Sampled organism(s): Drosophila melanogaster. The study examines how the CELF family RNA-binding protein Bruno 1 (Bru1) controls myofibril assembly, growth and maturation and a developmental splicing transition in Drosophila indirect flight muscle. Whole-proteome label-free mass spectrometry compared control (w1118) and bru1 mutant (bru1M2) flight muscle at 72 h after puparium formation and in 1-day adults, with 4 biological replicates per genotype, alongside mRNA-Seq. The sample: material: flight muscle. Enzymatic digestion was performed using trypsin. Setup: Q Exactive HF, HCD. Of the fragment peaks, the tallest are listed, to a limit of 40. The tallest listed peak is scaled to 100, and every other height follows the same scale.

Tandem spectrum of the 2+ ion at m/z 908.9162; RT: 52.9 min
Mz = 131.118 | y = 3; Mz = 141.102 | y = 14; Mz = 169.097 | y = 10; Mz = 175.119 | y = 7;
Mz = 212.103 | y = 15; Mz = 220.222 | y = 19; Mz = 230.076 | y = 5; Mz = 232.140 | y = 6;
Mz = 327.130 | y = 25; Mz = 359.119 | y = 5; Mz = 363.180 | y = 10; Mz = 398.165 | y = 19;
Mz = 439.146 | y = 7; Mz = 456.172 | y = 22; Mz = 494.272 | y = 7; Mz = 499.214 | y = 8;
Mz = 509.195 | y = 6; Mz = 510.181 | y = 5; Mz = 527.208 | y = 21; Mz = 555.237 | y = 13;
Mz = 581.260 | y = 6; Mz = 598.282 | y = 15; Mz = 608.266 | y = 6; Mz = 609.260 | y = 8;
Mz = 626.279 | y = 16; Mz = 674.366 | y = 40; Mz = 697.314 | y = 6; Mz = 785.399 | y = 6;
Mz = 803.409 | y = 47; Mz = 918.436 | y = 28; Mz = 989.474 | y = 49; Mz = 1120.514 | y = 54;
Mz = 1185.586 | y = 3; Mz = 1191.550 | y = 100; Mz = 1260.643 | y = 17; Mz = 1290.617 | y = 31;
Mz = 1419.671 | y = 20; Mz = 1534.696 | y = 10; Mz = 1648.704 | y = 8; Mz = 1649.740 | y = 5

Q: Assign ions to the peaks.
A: 175.119 y(1), 232.140 y(2), 363.180 y(3), 674.366 y(6), 803.409 y(7), 918.436 y(8), 989.474 y(9), 1120.514 y(10), 1191.550 y(11), 1290.617 y(12), 1419.671 y(13), 1534.696 y(14), 169.097 b(2), 398.165 b(4), 527.208 b(5), 626.279 b(6), 697.314 b(7), 785.399 y(7)-H2O, 509.195 b(5)-H2O, 510.181 b(5)-NH3, 608.266 b(6)-H2O, 141.102 a(2), 499.214 a(5), 598.282 a(6), 212.103 int PN, 230.076 int ND, 327.130 int PND, 359.119 int NDE, 456.172 int PNDE, 555.237 int PNDEV

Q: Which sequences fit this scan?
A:
- APNDEVAMADEPTIMGR	99%

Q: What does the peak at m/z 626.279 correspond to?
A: m/z 626.279 is due to b(6), that is, the first 6 residues (APNDEV), charge 1+.

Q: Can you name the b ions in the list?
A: b2, b4, b5, b6 and b7.

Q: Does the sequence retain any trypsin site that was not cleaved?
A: No, none.

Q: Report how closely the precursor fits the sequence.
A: The m/z should be 908.9138 in theory, so the error is +2.6 ppm.